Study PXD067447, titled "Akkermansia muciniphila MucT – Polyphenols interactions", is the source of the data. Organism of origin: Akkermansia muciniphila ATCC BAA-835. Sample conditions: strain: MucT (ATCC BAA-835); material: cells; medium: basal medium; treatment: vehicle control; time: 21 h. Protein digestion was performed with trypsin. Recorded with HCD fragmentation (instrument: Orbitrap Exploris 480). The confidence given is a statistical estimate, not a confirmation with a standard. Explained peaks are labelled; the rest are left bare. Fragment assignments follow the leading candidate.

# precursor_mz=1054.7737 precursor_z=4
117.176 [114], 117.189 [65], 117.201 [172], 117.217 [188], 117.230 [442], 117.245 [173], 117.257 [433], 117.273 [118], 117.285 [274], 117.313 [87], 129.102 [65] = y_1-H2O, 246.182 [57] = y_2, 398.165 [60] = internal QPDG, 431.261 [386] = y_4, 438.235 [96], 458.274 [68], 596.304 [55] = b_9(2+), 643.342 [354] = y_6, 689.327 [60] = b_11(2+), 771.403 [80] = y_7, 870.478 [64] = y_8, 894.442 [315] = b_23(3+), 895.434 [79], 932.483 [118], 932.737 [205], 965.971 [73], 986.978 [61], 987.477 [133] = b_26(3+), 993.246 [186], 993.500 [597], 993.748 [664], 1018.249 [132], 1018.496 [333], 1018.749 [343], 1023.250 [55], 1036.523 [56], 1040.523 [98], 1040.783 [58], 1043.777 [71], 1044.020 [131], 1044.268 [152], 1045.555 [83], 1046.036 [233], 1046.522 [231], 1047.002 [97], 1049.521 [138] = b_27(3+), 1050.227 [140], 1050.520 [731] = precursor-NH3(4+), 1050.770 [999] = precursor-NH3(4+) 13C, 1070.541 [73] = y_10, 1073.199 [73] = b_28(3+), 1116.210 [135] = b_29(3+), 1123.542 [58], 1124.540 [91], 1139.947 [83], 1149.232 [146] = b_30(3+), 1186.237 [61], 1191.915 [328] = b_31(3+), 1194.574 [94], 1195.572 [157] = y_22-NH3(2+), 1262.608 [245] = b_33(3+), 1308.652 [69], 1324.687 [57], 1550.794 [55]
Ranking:
1. MDQDRILYRGEAFTLTGNSLRQDAAHWAEVQPDGQVK: 0.90
PTMs: none; Molecular formula: C182H283N55O59S; Calculated mass: 4215.0556 Da; Intensity explained: 40%; Backbone bonds with an ion: 11 of 36; Protein's organism: Akkermansia muciniphila; Observed mass: 4215.066 Da; Order taken from the database: M1-R9, G10-E11, A12-D23, A24-H26, P32-D33, G34-Q35, V36-K37